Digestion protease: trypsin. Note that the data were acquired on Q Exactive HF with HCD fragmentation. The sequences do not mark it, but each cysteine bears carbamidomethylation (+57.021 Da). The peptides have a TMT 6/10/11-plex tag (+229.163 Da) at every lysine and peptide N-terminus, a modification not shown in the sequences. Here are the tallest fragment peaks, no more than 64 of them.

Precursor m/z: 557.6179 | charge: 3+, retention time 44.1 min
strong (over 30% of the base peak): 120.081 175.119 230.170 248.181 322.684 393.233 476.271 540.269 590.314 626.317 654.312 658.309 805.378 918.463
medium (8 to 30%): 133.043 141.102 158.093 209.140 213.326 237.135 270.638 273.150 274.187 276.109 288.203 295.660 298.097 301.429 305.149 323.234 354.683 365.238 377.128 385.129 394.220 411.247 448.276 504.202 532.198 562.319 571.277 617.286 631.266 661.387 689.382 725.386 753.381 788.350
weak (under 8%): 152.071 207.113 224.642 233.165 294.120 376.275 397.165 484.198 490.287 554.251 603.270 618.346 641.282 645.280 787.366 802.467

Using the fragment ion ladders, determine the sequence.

Precursor neutral mass is 1669.832 Da (m/z 557.6179, charge state 3+).

y ladder (C-terminus first), start = water + proton (19.018):
y1 175.119: +156.101 = R
y2 274.187: +99.068 = V
y3 411.247: +137.060 = H
y4 571.277: +160.030 = C(+57.02)
y5 658.309: +87.032 = S
y6 805.378: +147.069 = F
y7 918.463: +113.085 = L/I
Whole peptide (MH+) minus the last y ion: 752.38 = a stretch of undetermined residues

b series, N-terminal residue first, counted from a proton (1.007):
b1 393.233: +392.226 = Y with the terminal +229.16
b2 540.269: +147.036 = M(+15.99)
b3 654.312: +114.043 = N
b4 753.381: +99.069 = V

The spectrum matches YM(ox)NVLFSCHVR, whose calculated mass is 1669.827 Da. Telling L from I takes more than these masses.

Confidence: 99%
Annotated peaks:
mz,ion
120.081,immonium F
133.043,immonium C(cam)
158.093,y1-NH3+
175.119,y1+
209.140,int HV-CO
230.170,whole tag
237.135,int HV
274.187,y2+
298.097,int CH
365.238,a1+
385.129,int SCH
393.233,b1+
394.220,y3-NH3+
397.165,int CHV
411.247,y3+
476.271,b2-CH4SO+
484.198,int SCHV
532.198,int FSCH
540.269,b2+
554.251,y4-NH3+
571.277,y4+
590.314,b3-CH4SO+
626.317,a3+
641.282,y5-NH3+
654.312,b3+
658.309,y5+
689.382,b4-CH4SO+
725.386,a4+
753.381,b4+
787.366,y6-H2O+
788.350,y6-NH3+
802.467,b5-CH4SO+
805.378,y6+
918.463,y7+